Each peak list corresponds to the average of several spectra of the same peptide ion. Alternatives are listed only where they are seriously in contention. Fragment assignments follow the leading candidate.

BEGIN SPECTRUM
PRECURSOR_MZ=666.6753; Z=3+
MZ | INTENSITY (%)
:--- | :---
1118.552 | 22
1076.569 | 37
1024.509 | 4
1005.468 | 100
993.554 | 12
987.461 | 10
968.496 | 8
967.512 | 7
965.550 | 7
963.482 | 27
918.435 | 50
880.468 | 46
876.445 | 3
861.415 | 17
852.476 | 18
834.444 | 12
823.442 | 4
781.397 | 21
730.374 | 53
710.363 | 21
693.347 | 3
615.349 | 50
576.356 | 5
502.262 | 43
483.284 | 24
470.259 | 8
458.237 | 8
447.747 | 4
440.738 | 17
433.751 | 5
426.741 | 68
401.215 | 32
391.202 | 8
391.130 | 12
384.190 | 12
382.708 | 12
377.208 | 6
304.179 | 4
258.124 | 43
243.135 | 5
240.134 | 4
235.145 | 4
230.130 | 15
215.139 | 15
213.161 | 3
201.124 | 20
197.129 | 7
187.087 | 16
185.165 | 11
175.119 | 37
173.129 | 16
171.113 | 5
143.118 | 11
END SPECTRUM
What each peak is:
ion	m/z
y1+	175.119
y3+	401.215
y4+	502.262
y5+	615.349
y6+	730.374
y7+	861.415
y8+	918.435
y9+	1005.468
y10+	1118.552
b2+	304.179
b5+	710.363
b6+	781.397
b6++	391.202
b7+	880.468
b7++	440.738
b8+	993.554
y3-NH3+	384.190
y9-H2O+	987.461
a7+	852.476
a8+	965.550
AV-CO internal	143.118
AV internal	171.113
IS-CO internal	173.129
VI-CO internal	185.165
IT-H2O internal	197.129
IS internal	201.124
VI internal	213.161
IT internal	215.139
SGMD internal	391.130
Candidate: FRKYDAVISGMDITPER
How sure: almost certain, 99%
Chemical formula: C88H140N24O27S | Calculated monoisotopic mass: 1997.0040 Da | Intensity explained: 67% | Bond coverage: 12 of 16 | From protein: ABC transporter arginine-binding protein 1 (artJ, P30860) | Protein's organism: Escherichia coli | Residues whose order the peaks leave open: F1-R2, K3-D5, P15-E16

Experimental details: The sample comes from Escherichia coli. Fragmentation was carried out by HCD.